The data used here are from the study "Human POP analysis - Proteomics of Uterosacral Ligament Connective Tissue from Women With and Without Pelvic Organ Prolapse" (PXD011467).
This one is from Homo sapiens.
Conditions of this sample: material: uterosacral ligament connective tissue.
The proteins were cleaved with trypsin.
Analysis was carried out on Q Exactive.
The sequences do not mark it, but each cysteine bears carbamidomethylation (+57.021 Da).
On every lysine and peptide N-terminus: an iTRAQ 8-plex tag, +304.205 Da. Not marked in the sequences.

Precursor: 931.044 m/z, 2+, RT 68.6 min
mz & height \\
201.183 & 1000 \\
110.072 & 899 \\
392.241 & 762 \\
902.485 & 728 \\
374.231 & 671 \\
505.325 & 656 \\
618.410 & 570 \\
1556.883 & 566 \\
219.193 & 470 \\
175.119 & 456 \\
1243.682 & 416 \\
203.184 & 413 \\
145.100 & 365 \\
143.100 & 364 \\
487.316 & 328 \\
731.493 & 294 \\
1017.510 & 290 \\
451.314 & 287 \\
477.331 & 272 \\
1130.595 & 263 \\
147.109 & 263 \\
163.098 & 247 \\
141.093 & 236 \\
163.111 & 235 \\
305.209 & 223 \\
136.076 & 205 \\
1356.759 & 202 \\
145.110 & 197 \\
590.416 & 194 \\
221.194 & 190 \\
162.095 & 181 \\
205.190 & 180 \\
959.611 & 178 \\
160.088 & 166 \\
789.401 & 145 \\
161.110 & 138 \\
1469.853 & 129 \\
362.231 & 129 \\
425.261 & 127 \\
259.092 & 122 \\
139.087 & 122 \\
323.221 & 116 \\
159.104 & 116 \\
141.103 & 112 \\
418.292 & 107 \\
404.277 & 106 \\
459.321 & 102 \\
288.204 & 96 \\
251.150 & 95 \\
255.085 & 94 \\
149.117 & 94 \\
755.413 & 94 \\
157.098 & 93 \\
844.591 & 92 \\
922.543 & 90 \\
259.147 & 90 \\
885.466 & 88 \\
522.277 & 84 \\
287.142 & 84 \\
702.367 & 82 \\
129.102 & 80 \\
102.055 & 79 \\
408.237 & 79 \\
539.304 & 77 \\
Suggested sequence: SLILLDLSYNHLR
Match probability: 0.99
PTMs: only the fixed ones | Calculated mass: 1860.0776 Da | Bond coverage: 12 of 12 | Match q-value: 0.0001 | Protein: Fibromodulin (FMOD, Q06828) | Location: 224-236 | Protein's organism: Homo sapiens | Residues whose order the peaks leave open: none
Matched peaks:
mz,ion
110.072,imm. H
136.076,imm. Y
175.119,y1
251.150,int HL
288.204,y2
392.241,b1
408.237,y3-NH3
425.261,y3
477.331,a2
487.316,b2-H2O
505.325,b2
522.277,y4-NH3
539.304,y4
590.416,a3
618.410,b3
702.367,y5
731.493,b4
789.401,y6
844.591,b5
885.466,y7-NH3
902.485,y7
922.543,precursor-NH3^2
959.611,b6
1017.510,y8
1130.595,y9
1243.682,y10
1356.759,y11
1469.853,y12
1556.883,b11-NH3